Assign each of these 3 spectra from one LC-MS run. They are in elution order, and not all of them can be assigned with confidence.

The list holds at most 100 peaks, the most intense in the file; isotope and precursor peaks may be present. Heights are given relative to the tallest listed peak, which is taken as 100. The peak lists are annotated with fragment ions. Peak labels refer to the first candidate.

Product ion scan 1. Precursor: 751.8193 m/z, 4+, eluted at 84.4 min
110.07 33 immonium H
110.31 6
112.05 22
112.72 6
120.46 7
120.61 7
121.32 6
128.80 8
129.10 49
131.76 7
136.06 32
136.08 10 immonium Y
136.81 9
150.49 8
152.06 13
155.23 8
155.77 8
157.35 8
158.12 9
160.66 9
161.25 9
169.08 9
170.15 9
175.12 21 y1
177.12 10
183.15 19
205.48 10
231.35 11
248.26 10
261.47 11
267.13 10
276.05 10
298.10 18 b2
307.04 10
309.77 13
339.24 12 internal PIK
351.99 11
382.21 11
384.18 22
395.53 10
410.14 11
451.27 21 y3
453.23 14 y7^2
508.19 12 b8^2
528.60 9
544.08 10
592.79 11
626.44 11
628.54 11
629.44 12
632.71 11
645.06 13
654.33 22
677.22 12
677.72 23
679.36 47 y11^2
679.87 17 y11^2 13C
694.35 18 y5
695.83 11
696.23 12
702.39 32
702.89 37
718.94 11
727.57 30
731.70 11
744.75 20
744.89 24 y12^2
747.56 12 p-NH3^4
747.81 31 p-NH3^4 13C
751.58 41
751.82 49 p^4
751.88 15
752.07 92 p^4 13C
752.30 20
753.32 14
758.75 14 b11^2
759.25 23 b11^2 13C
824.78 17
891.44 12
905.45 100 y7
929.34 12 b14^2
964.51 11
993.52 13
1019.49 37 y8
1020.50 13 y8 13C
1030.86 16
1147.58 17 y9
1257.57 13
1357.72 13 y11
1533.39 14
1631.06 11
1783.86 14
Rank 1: HC[+57.0215]SEEKEDEEY[+79.9663]MPIKNPNQDIYR
ID confidence: about even
Competing matches: HC[+57.0215]S[+79.9663]EEKEDEEYMPIKNPNQDIYR (less likely)
Too few site-determining ions to place the modification firmly.

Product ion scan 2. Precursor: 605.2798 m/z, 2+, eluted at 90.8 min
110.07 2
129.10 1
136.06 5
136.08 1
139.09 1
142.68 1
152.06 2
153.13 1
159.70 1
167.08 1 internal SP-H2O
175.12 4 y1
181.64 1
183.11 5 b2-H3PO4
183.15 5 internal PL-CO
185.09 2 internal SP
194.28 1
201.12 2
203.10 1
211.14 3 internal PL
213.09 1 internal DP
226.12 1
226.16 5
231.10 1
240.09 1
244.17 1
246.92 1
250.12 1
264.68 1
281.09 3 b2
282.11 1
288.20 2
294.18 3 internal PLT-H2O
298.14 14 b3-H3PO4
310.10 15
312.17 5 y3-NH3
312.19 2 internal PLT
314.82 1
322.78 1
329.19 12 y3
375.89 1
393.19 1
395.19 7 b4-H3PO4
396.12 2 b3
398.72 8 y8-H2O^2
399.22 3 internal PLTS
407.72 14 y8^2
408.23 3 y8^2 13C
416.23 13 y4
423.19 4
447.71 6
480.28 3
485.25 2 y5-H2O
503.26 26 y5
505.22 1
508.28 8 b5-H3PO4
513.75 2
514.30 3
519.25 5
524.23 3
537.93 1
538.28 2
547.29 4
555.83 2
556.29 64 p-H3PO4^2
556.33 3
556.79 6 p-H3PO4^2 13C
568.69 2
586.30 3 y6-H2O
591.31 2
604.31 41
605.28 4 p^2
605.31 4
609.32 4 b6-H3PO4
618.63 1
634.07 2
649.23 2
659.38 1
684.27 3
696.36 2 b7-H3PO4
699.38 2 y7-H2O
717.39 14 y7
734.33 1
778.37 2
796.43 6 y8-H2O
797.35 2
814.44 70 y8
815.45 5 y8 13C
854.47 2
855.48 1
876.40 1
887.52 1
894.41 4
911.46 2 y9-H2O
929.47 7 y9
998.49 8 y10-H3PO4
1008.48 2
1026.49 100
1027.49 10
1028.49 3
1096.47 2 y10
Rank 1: IS[+79.9663]DPLTSSPGR
ID confidence: almost certain
Modifications: phosphorylation on S2
Residues the ladder does not order: L5-T6, P9-G10

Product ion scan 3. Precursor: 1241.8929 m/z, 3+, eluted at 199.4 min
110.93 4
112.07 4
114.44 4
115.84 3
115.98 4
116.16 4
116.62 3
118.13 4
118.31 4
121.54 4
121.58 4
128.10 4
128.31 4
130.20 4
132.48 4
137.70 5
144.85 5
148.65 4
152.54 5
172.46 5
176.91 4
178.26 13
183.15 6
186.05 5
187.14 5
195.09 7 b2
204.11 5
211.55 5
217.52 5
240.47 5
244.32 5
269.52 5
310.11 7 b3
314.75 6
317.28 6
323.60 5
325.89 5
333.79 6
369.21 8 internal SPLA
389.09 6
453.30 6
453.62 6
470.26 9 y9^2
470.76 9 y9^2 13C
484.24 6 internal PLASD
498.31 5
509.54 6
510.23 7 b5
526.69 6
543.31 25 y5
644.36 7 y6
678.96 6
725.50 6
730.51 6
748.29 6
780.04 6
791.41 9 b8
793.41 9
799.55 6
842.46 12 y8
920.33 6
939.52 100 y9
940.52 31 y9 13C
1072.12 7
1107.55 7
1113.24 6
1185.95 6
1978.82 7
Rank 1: GHDLSPLASDILTNTSGS[+79.9663]MDEGDDYLPPTTPAVEK
ID confidence: less likely
Competing matches: GHDLSPLASDILTNTS[+79.9663]GSMDEGDDYLPPTTPAVEK (less likely); GHDLSPLAS[+79.9663]DILTNTSGSMDEGDDYLPPTTPAVEK (less likely); GHDLSPLASDILT[+79.9663]NTSGSMDEGDDYLPPTTPAVEK (less likely)
Too few site-determining ions to place the modification firmly.

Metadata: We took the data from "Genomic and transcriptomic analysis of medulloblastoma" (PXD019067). The biological source of the sample is Mus musculus. Primary cerebellar neural progenitor cells, trypsin digestion, phosphopeptide analysis; nano-LC (EASY-nLC 1200, PepMap C18, 260 min gradient) on Orbitrap Fusion Lumos, data-dependent HCD MS/MS, label-free; PEAKS Studio 8.5. The sample was digested using trypsin.